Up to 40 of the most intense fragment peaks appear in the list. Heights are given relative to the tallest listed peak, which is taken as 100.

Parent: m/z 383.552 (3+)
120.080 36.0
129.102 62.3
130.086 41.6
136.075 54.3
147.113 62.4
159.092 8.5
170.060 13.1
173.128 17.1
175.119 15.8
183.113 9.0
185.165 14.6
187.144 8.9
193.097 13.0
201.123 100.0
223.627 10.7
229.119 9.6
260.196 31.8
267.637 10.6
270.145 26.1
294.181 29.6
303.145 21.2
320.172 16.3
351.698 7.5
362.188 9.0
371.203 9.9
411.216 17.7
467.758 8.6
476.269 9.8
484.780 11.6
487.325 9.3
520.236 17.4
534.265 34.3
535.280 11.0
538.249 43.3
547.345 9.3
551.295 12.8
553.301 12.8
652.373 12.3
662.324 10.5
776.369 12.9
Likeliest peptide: YRVDQNLLK
Reliability: 99%
Not ruled out: none found
Modified residues: none
Formula: C51H85N15O15
Calculated monoisotopic mass: 1147.6350 Da
Explained intensity: 46%
Cleavages seen: 6 of 8
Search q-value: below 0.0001
Precursor neutral mass: 1147.634 Da
Assigned peaks: y1-H2O at 129.102; y1-NH3 at 130.086; imm Y at 136.075; y1 at 147.113; y3++ at 187.144; y2 at 260.196; b4++ at 267.637; b2-NH3 at 303.145; b2 at 320.172; int RVD at 371.203; y8-NH3++ at 484.780; y4 at 487.325; b4 at 534.265; b5 at 662.324; b6 at 776.369

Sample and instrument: Source organism: Cricetulus griseus. Sample conditions: strain: CHO-K1 (monoclonal antibody producing); material: cells; medium: SFM-II; treatment: temperature shift to 31 °C. The proteins were cleaved with trypsin. Spectra were recorded on Orbitrap Eclipse using HCD fragmentation.